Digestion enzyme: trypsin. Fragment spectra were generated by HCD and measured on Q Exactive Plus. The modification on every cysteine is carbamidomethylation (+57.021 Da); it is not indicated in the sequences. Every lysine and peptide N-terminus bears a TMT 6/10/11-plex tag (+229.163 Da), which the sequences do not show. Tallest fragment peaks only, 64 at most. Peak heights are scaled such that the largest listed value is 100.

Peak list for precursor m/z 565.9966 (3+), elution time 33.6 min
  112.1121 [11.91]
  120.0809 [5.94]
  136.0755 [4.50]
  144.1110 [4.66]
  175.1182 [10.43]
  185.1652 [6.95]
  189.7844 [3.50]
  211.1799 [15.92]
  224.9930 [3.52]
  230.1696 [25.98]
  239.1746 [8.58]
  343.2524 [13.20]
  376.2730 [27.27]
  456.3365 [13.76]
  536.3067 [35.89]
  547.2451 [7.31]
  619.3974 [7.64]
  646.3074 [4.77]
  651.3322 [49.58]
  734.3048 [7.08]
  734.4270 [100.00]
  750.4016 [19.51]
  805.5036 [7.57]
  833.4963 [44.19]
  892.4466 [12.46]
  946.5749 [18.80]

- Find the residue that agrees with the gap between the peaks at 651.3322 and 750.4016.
  A residue mass of 99.0684, that of valine (V), matches the observed gap of 99.0694.

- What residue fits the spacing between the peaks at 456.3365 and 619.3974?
  Gap 163.0609: tyrosine (Y), residue mass 163.0633.

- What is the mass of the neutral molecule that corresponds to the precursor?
  Neutral mass: 1694.968 Da; formula: (m/z − 1.00728) × 3.

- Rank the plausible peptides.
  #1 LLYDVLVDCK	99%

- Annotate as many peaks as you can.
  734.4270 b4 | 651.3322 y3 | 833.4963 b5 | 536.3067 y2 | 376.2730 y1 | 230.1696 tag ion | 750.4016 y4 | 946.5749 b6 | 456.3365 b2 | 343.2524 b1 | 619.3974 b3 | 805.5036 a5 | 136.0755 imm Y

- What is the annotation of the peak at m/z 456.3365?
  m/z 456.3365, ion b2, the first 2 residues (LL), charge 1+.

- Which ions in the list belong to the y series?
  y1, y2, y3 and y4.

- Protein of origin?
  Eukaryotic translation initiation factor 3 subunit M (EIF3M, Q5ZJ64), residues 167 to 176.

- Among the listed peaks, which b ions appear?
  b1, b2, b3, b4, b5 and b6.